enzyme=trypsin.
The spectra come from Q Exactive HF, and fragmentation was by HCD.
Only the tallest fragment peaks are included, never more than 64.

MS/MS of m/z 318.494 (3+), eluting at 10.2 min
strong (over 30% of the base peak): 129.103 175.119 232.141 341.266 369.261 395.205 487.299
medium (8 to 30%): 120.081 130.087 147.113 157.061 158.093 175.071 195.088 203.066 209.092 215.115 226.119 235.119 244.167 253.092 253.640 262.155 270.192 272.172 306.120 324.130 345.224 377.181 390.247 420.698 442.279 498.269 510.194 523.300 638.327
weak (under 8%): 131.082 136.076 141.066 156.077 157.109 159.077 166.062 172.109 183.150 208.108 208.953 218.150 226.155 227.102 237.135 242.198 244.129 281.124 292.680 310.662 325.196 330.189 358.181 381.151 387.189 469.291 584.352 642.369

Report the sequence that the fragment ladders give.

Precursor at m/z 318.494 and 3+, hence neutral mass 952.460 Da.

y ions: C-terminus first, starting mass water plus a proton (19.018):
y1 175.119: +156.101 = R
y2 232.141: +57.022 = G
y3 395.205: +163.064 = Y
y4 523.300: +128.095 = K
y5 638.327: +115.027 = D
Final y -> MH+: 315.14 = possibly E + W (order not shown)

Reading, N- to C-terminus: {315.14}DKYGR (unresolved stretches are given as masses).

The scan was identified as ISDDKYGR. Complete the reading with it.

- ISD: calculated 315.143, observed 315.14
Total: 952.461 Da calculated, 952.460 Da from the precursor.

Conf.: secure, 99%
Fragment annotation: 232.14 (y2) | 395.21 (y3) | 175.12 (y1) | 523.30 (y4) | 638.33 (y5) | 215.12 (y2-NH3) | 158.09 (y1-NH3) | 262.16 (y4^2) | 420.70 (y7^2) | 377.18 (y6^2) | 253.64 (y4-NH3^2) | 136.08 (imm. Y) | 157.11 (y1-H2O) | 310.66 (y5-H2O^2)
Likely also present: ADHGEPIGR (3+, m/z 317.83): 324.13 (b3) | 345.22 (y3) | 381.15 (b4) | 442.28 (y4) | 510.19 (b5)